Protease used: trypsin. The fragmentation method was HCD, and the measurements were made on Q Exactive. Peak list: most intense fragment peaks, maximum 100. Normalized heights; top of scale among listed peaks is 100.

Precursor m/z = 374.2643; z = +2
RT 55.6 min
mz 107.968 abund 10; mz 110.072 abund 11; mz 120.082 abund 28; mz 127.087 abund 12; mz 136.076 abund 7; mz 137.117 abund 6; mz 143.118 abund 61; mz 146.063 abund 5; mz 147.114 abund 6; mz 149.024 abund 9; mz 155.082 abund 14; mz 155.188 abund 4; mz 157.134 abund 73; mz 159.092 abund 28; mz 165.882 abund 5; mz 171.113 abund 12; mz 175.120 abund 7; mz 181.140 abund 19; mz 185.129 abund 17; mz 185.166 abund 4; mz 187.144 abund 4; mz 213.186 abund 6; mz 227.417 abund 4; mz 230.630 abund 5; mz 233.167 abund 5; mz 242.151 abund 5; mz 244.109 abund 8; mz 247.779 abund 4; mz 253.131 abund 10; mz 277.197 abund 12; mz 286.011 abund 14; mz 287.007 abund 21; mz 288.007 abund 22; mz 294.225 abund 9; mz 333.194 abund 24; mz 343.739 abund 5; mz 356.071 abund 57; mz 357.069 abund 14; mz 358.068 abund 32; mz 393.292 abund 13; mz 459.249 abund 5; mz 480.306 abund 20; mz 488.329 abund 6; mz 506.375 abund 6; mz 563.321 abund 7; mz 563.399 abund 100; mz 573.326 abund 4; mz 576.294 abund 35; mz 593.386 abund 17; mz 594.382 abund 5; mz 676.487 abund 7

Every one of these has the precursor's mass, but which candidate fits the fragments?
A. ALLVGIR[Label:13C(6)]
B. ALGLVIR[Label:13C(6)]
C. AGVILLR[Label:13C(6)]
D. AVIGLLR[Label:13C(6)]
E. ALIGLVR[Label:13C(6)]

ALGLVIR[Label:13C(6)], option B. The b and y ion matches total 5 for A, 8 for B, 3 for C, 4 for D and 5 for E.

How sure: 99%
Matched peaks: 181.14 [y1], 294.23 [y2], 393.29 [y3], 506.38 [y4], 563.40 [y5], 676.49 [y6], 185.13 [b2], 242.15 [b3], 277.20 [y2-NH3], 157.13 [a2]